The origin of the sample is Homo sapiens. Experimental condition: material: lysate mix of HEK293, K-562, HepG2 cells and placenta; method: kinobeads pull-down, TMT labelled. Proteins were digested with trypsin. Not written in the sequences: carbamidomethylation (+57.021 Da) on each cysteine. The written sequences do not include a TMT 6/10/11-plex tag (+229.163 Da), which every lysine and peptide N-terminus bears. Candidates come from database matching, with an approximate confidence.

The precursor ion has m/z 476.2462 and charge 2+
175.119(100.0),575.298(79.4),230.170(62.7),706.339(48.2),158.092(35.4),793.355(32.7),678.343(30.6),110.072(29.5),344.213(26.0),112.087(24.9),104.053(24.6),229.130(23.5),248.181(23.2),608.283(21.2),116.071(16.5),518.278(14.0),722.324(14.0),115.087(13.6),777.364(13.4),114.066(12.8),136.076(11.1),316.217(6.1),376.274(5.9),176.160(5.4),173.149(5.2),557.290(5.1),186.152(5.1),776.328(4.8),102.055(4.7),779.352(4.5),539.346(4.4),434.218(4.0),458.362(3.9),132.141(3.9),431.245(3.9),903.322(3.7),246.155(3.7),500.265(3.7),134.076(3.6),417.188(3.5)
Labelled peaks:
175.119  y1
575.298  b4
230.170  tag ion
706.339  b5
158.092  y1-NH3
678.343  a5
344.213  b1
112.087  imm. R-NH3
104.053  imm. M
229.130  y2-NH3
608.283  y6
518.278  b3
316.217  a1
557.290  b4-H2O
434.218  y4
431.245  b2
246.155  y2
500.265  b3-H2O
417.188  y4-NH3
Leading candidate: NSSGMAR
Match confidence: 98%
Other contenders: none close
Mods: only the fixed ones
Chemical formula: C34[13C]4H67N12[15N]O13S
Theoretical neutral mass: 950.4807 Da
Bonds covered: 6 of 6
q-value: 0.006
Protein's organism: Homo sapiens